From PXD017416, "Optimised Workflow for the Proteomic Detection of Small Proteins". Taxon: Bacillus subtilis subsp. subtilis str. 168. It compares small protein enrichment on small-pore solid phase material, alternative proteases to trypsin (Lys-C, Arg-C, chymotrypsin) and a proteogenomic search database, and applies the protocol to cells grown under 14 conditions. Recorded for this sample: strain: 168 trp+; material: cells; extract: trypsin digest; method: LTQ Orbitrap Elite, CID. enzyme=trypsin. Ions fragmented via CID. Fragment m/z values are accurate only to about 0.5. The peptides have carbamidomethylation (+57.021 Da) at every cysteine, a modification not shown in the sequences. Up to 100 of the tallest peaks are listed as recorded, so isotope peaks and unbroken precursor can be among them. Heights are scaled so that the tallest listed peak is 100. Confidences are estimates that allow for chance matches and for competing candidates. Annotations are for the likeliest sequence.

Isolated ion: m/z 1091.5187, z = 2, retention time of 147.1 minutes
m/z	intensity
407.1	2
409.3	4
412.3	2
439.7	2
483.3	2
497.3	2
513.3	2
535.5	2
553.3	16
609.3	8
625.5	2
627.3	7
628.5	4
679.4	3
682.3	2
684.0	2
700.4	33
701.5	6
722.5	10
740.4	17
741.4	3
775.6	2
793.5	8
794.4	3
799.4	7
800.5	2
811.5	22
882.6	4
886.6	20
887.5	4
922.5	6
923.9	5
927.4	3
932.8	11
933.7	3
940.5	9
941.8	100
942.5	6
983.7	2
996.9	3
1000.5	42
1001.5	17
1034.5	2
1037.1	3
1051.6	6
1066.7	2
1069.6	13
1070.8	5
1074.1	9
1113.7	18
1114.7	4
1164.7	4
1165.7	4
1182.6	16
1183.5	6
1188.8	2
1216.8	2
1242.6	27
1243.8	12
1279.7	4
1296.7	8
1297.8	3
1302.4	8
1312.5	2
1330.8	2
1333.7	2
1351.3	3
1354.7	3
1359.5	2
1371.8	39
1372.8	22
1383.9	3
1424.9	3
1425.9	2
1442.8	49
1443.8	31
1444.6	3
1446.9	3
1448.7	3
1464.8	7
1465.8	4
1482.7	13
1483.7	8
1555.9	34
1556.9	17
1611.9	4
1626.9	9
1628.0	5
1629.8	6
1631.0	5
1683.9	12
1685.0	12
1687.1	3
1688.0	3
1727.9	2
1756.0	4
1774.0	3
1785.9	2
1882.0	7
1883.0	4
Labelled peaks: y18++ 941.8; y13 1442.8; y9 1000.5; y12 1371.8; y14 1555.9; y6 700.4; y13 M+1 1443.8; y11 1242.6; y12 M+1 1372.8; b10 811.5; y8 886.6; y10 1113.7; b9 740.4; y14 M+1 1556.9; y9 M+1 1001.5; y5 553.3; b13 1182.6; b16 1482.7; b12 1069.6; y11 M+1 1243.8; y16 M+1 1685.0; y16 1683.9; y18-H2O++ 932.8; b9-H2O 722.5; b11 940.5; y15 1626.9; b10-H2O 793.5; b14 1296.7; b8-H2O 609.3; b16 M+1 1483.7; y18 1882.0; b16-H2O 1464.8; y7 799.4; b8 627.3; b13 M+1 1183.5; b11-H2O 922.5; b17 1629.8; y6 M+1 701.5; b12 M+1 1070.8; y15 M+1 1628.0; b17 M+1 1631.0; b17-H2O 1611.9; y8 M+1 887.5; y10 M+1 1114.7; y3 409.3; y18 M+1 1883.0; b14-NH3 1279.7; y12-NH3 1354.7; b14 M+1 1297.8; b19 1774.0; b9 M+1 741.4; y20++ 1034.5; y7 M+1 800.5; y9-NH3 983.7
Candidate: GGGEPTGALAEEINSVFGSFDK [99%]
Modifications: none
Theoretical neutral mass: 2181.0226 Da
Intensity explained: 84%
Bonds covered: 15 of 21
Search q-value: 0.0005
Protein: Superoxide dismutase [Mn] (sodA, P54375)
Protein positions: 93-114
Organism: Bacillus subtilis
Measured neutral mass: 2181.023 Da
Cleavage: one end was not made by the enzyme